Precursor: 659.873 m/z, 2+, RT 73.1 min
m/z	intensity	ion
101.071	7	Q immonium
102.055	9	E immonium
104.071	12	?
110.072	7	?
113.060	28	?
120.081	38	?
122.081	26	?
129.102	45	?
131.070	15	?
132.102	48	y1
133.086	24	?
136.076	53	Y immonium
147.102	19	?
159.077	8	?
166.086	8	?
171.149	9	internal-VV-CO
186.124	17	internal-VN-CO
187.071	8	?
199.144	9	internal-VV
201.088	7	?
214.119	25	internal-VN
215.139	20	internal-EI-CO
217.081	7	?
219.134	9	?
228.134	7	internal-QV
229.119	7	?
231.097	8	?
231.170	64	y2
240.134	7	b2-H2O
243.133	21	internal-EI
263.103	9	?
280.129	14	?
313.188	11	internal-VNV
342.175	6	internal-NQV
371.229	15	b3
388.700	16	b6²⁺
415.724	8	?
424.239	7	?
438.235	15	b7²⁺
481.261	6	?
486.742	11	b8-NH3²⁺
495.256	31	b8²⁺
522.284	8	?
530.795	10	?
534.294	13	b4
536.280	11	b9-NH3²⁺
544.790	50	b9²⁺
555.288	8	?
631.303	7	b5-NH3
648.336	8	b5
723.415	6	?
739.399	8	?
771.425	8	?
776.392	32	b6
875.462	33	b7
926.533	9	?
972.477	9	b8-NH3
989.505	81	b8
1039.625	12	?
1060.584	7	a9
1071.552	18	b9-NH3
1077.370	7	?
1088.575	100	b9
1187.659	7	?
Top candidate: KEIYNQVNVVL
P(correct): 99%
Formula: C60H99N15O18; Intensity explained: 66%; Cleavages seen: 8 of 10; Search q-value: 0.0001; Source protein: CYFIP-related Rac1 interactor B (CYRIB, Q9NUQ9); Protein positions: 33-43; Protein's organism: Homo sapiens

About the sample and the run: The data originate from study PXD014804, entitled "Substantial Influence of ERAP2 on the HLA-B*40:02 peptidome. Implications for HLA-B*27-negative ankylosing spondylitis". The sample was prepared from Homo sapiens. Recorded for this sample: strain: HMy2.C1R transfected with HLA-B*40:02; material: B lymphoblastoid cells; extract: HLA class I-bound peptides (W6/32 immunoaffinity, acid elution). Protease: none. Recorded with HCD fragmentation (instrument: Q Exactive).